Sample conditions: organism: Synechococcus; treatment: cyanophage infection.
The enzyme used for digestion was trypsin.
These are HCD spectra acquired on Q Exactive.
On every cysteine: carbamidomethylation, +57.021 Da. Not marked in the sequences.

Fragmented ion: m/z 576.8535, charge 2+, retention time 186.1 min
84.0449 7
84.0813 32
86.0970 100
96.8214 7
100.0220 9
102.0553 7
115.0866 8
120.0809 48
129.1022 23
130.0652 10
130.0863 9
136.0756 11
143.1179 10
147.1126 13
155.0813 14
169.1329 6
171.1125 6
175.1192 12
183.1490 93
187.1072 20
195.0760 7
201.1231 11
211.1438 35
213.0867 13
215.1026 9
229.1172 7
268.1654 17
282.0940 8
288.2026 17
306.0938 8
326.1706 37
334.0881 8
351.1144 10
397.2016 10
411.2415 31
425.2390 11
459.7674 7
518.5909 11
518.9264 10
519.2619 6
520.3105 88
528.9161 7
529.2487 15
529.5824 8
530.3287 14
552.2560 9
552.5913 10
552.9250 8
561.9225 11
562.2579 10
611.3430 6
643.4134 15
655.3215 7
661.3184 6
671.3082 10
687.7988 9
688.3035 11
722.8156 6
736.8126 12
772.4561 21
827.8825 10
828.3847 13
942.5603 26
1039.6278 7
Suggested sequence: LPGLEIIEIR (0.99)
PTMs: none | Chemical formula: C53H93N13O15 | Theoretical neutral mass: 1151.6914 Da | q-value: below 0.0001 | Precursor neutral mass: 1151.692 Da
Interpreted peaks: {"imm(E-H2O)": 84.04, "imm(L/I)": 86.10, "imm(E)": 102.06, "GL-CO internal": 143.12, "PG internal": 155.08, "GL internal": 171.11, "y1": 175.12, "a2": 183.15, "b2": 211.14, "b3": 268.17, "y2": 288.20, "y9++": 520.31, "y4": 530.33, "y5": 643.41, "y6": 772.46, "y8": 942.56}